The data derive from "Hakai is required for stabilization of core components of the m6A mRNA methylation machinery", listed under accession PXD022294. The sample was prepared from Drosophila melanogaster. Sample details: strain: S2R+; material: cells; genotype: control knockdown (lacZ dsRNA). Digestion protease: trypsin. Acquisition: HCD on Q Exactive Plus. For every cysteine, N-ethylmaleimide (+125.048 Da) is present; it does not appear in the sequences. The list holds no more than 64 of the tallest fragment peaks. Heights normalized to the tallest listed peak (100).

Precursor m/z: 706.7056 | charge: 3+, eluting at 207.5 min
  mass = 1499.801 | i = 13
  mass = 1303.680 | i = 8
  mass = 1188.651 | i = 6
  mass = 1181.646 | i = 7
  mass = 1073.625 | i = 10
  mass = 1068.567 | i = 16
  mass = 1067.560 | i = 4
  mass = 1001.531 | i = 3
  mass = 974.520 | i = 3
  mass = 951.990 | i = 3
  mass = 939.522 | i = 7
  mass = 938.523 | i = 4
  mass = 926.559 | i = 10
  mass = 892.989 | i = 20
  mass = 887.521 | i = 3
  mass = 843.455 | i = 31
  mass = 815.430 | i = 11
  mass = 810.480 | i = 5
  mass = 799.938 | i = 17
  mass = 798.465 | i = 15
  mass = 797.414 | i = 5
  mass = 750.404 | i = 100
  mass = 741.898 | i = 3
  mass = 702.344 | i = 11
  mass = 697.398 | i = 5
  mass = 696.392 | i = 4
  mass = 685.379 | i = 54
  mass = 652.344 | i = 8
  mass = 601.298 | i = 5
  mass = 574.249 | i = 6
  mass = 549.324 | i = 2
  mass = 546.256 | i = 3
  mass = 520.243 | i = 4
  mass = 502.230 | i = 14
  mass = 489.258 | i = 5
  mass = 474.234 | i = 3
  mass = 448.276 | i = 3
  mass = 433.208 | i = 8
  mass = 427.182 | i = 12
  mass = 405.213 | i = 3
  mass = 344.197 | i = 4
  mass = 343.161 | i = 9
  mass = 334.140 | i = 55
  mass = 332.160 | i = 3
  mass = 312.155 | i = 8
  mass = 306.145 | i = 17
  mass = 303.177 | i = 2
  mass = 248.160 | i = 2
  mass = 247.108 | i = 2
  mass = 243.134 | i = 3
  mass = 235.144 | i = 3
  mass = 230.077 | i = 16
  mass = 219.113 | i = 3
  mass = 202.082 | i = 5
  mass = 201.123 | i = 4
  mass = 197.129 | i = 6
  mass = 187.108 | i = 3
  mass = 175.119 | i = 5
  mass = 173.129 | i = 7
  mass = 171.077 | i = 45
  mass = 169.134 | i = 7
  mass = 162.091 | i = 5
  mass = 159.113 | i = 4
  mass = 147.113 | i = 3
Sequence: [Delta:H(2)C(2)]-SGYVSVPVDDFKIPVWQR, good
Modified residues: an acetaldehyde adduct on the N-terminus | Calculated mass: 2117.0946 Da | Error: +0.2 ppm | Share of listed intensity explained: 79% | Backbone bonds with an ion: 14 of 17 | Protein: Glucosidase II subunit alpha (GCS2alpha, Q7KMM4) | Residues: 770-787 | Species: Drosophila melanogaster | Measured neutral mass: 2117.095 Da | Order not shown by the fragments: S1-G2, P7-V8, P14-V15
Peak identities:
  mass = 1499.801 | i = 13 | label = y12
  mass = 1303.680 | i = 8 | label = y10
  mass = 1188.651 | i = 6 | label = y9
  mass = 1181.646 | i = 7 | label = n/a
  mass = 1073.625 | i = 10 | label = y8
  mass = 1068.567 | i = 16 | label = n/a
  mass = 1067.560 | i = 4 | label = n/a
  mass = 1001.531 | i = 3 | label = n/a
  mass = 974.520 | i = 3 | label = y16^2+
  mass = 951.990 | i = 3 | label = n/a
  mass = 939.522 | i = 7 | label = n/a
  mass = 938.523 | i = 4 | label = n/a
  mass = 926.559 | i = 10 | label = y7
  mass = 892.989 | i = 20 | label = y15^2+
  mass = 887.521 | i = 3 | label = n/a
  mass = 843.455 | i = 31 | label = y14^2+
  mass = 815.430 | i = 11 | label = b8
  mass = 810.480 | i = 5 | label = n/a
  mass = 799.938 | i = 17 | label = y13^2+
  mass = 798.465 | i = 15 | label = y6
  mass = 797.414 | i = 5 | label = b8-18
  mass = 750.404 | i = 100 | label = y12^2+
  mass = 741.898 | i = 3 | label = y12-17^2+
  mass = 702.344 | i = 11 | label = int. PVDDFK
  mass = 697.398 | i = 5 | label = n/a
  mass = 696.392 | i = 4 | label = n/a
  mass = 685.379 | i = 54 | label = y5
  mass = 652.344 | i = 8 | label = y10^2+
  mass = 601.298 | i = 5 | label = b6-18
  mass = 574.249 | i = 6 | label = int. PVDDF
  mass = 549.324 | i = 2 | label = n/a
  mass = 546.256 | i = 3 | label = n/a
  mass = 520.243 | i = 4 | label = b5
  mass = 502.230 | i = 14 | label = b5-18
  mass = 489.258 | i = 5 | label = y3
  mass = 474.234 | i = 3 | label = n/a
  mass = 448.276 | i = 3 | label = n/a
  mass = 433.208 | i = 8 | label = b4
  mass = 427.182 | i = 12 | label = int. PVDD
  mass = 405.213 | i = 3 | label = a4
  mass = 344.197 | i = 4 | label = n/a
  mass = 343.161 | i = 9 | label = n/a
  mass = 334.140 | i = 55 | label = b3
  mass = 332.160 | i = 3 | label = n/a
  mass = 312.155 | i = 8 | label = int. PVD
  mass = 306.145 | i = 17 | label = a3
  mass = 303.177 | i = 2 | label = y2
  mass = 248.160 | i = 2 | label = n/a
  mass = 247.108 | i = 2 | label = n/a
  mass = 243.134 | i = 3 | label = n/a
  mass = 235.144 | i = 3 | label = n/a
  mass = 230.077 | i = 16 | label = n/a
  mass = 219.113 | i = 3 | label = n/a
  mass = 202.082 | i = 5 | label = n/a
  mass = 201.123 | i = 4 | label = n/a
  mass = 197.129 | i = 6 | label = int. VP
  mass = 187.108 | i = 3 | label = int. VS
  mass = 175.119 | i = 5 | label = y1
  mass = 173.129 | i = 7 | label = n/a
  mass = 171.077 | i = 45 | label = b2
  mass = 169.134 | i = 7 | label = int. VP-28
  mass = 162.091 | i = 5 | label = n/a
  mass = 159.113 | i = 4 | label = int. VS-28
  mass = 147.113 | i = 3 | label = n/a